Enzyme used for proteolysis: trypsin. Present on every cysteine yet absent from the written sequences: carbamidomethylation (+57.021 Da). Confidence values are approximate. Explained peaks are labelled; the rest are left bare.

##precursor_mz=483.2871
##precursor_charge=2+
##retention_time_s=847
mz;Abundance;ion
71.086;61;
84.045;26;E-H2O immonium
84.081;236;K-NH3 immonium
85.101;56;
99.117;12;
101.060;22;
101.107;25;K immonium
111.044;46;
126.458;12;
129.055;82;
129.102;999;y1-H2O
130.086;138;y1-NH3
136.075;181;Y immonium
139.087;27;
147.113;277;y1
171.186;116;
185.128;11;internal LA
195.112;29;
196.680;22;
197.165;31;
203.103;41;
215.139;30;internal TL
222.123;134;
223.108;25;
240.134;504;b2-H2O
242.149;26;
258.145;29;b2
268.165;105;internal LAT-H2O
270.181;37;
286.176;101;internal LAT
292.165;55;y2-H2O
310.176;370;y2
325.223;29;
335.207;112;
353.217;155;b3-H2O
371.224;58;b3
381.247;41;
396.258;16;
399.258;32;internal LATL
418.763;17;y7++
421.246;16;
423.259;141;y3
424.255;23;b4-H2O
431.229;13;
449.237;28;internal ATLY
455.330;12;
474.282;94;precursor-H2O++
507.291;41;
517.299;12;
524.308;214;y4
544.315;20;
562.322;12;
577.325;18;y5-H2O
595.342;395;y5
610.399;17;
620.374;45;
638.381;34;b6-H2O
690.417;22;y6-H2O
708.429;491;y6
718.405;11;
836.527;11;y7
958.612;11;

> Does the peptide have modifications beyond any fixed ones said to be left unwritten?
No, none.

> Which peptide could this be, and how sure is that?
{"EKLATLYK": 0.99}

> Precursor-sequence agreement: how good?
Error +0.3 ppm vs. calculated m/z 483.2869.

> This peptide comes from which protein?
40S ribosomal protein S24 (SMACR_06911, A0A8S8ZZP5), residues 45 to 52.

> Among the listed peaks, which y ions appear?
y1, y2, y3, y4, y5, y6 and y7.